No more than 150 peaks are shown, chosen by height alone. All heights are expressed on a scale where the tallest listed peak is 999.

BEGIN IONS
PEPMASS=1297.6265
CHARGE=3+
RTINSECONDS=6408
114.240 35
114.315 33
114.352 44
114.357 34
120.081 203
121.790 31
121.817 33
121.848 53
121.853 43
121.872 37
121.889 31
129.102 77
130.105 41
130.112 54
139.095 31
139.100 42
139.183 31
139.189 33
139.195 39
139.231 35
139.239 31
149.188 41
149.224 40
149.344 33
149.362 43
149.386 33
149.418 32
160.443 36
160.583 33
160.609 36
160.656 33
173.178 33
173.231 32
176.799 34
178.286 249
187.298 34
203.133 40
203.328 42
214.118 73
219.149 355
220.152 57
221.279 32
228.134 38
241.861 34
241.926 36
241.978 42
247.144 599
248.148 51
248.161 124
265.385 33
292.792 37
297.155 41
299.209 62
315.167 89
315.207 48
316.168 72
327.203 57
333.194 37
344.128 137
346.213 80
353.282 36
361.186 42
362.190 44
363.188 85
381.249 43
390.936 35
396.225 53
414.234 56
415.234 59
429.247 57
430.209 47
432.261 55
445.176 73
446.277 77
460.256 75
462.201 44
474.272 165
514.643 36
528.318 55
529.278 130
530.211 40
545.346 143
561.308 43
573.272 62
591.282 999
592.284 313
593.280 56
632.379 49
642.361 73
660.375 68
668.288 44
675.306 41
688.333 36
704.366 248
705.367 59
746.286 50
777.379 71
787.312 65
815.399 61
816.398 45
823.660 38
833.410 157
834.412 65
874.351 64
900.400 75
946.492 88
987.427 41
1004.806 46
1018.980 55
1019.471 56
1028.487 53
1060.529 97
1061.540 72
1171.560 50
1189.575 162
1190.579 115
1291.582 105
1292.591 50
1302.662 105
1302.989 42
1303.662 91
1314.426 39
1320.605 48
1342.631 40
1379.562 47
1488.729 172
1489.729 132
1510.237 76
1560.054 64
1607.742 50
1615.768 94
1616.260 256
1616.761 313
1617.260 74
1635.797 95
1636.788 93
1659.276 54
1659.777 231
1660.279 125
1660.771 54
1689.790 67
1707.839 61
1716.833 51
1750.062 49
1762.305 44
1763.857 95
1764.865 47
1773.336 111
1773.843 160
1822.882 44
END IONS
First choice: VFVGGLSPDTSEEQ[Deamidated]IKEYFGAFGEIENIELPMDTK
Confidence: likely, 80%
Could also be: anything else - unlikely, 20%
Measured neutral mass: 3889.858 Da
Fragment annotation: [(120.081, "imm. F"), (129.102, "y1-H2O"), (214.118, "int VGG"), (219.149, "a2"), (220.152, "a2 13C"), (228.134, "int NI"), (247.144, "b2"), (248.148, "b2 13C"), (248.161, "y2"), (315.167, "int GGLS"), (327.203, "int VGGL"), (344.128, "int PMD"), (346.213, "b3"), (361.186, "int FVGG"), (363.188, "y3"), (432.261, "a5"), (445.176, "int PMDT"), (460.256, "b5"), (530.211, "int PDTSE"), (573.272, "y5-H2O"), (591.282, "y5"), (592.284, "y5 13C"), (632.379, "a7"), (642.361, "b7-H2O"), (660.375, "b7"), (704.366, "y6"), (705.367, "y6 13C"), (815.399, "y7-H2O"), (816.398, "y7-H2O 13C"), (833.410, "y7"), (834.412, "y7 13C"), (946.492, "y8"), (1028.487, "y18-H2O^2"), (1060.529, "b11"), (1061.540, "b11 13C"), (1171.560, "b12-H2O"), (1189.575, "b12"), (1190.579, "b12 13C"), (1302.662, "y11"), (1303.662, "y11 13C"), (1488.729, "y13"), (1489.729, "y13 13C"), (1607.742, "y28-NH3^2"), (1616.260, "y28^2"), (1616.761, "y28^2 13C"), (1617.260, "y28^2 13C2"), (1635.797, "y14"), (1636.788, "y14 13C"), (1659.777, "y29^2"), (1660.279, "y29^2 13C"), (1660.771, "y29^2 13C2"), (1763.857, "y16"), (1764.865, "y16 13C"), (1773.336, "y32^2"), (1773.843, "y32^2 13C"), (1822.882, "y33^2")]

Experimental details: Sampled organism(s): Homo sapiens. Sample details: strain: U2OS; material: cells; genotype: overexpression of TMEM55B-GFP; extract: GFP immunoprecipitation, gel bands. Peptides were generated by digestion with trypsin. Instrument: Orbitrap Fusion Lumos, HCD.